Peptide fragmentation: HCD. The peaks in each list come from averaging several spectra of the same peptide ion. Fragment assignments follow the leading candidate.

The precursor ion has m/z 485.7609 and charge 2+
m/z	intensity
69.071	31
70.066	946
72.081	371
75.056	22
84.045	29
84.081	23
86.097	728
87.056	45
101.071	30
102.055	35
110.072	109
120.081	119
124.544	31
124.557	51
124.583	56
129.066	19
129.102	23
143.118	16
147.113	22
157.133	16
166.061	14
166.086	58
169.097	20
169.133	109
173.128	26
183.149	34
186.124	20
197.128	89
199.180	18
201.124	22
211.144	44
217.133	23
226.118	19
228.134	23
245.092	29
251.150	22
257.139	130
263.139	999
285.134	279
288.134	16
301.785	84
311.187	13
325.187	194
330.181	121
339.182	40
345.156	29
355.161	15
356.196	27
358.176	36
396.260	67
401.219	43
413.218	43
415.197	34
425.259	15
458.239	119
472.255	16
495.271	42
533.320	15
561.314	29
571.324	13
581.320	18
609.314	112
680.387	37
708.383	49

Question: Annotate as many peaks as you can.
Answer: 166.09: y1 +F; 263.14: y2 +P; 285.13: b2 +HF; 495.27: b4 +PL; 609.31: b5 +N; 708.38: b6 +V; 458.24: y4-H2O; 257.14: a2; 581.32: a5; 680.39: a6; 169.13: int(VP-CO); 183.15: int(PL-CO); 197.13: int(VP); 211.14: int(PL); 228.13: int(LN); 325.19: int(PLN); 472.26: int(FPLN); 70.07: imm. P; 72.08: imm. V; 86.10: imm. L/I; 87.06: imm. N; 110.07: imm. H; 120.08: imm. F

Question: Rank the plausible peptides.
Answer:
- HFPLNVPF (99%)